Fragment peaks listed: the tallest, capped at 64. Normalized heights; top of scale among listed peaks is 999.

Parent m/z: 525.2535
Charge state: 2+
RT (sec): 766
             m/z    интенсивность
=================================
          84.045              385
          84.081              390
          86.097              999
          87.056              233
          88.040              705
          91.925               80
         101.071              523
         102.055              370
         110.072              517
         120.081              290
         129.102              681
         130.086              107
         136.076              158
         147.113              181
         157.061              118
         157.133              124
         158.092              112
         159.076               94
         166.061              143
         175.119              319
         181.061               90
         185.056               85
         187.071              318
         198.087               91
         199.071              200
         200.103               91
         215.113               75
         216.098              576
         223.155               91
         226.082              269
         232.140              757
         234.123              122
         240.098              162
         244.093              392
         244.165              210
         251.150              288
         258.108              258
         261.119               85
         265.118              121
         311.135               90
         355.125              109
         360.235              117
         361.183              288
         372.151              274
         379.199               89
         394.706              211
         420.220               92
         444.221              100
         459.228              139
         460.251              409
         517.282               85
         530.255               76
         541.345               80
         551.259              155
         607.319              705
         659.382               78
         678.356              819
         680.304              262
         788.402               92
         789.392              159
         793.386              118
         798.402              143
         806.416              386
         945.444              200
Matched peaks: 84.045 [immonium E-H2O]; 87.056 [a1]; 101.071 [immonium Q]; 102.055 [immonium E]; 120.081 [immonium F]; 158.092 [y1-NH3]; 159.076 [int(EG-CO)]; 175.119 [y1]; 187.071 [int(EG)]; 200.103 [int(QA)]; 215.113 [y2-NH3]; 216.098 [a2]; 226.082 [b2-H2O]; 232.140 [y2]; 240.098 [int(EQ-H2O)]; 244.093 [b2]; 258.108 [int(EQ)]; 355.125 [b3-NH3]; 361.183 [y3]; 372.151 [b3]; 394.706 [y7-H2O^2]; 459.228 [y8-H2O^2]; 460.251 [y4]; 607.319 [y5]; 678.356 [y6]; 788.402 [y7-H2O]; 789.392 [y7-NH3]; 806.416 [y7]
Top hit: NEQAFVEGR
ID confidence: 0.99
Modifications: none; Calculated mass: 1048.4938 Da; Bond coverage: 7 of 8; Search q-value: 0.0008; Species: Tepidanaerobacter acetatoxydans; Observed mass: 1048.492 Da; Order not shown by the fragments: N1-E2

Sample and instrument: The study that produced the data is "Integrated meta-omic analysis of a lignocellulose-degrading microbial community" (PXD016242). Sample conditions: organism: SEM1b microbial consortium (Ruminiclostridium thermocellum, Coprothermobacter proteolyticus, Methanothermobacter thermautotrophicus and others); material: cells from culture; medium: spruce cellulose medium; time: 13 h. The enzyme used for digestion was trypsin. Instrument: Q Exactive; fragmentation: HCD.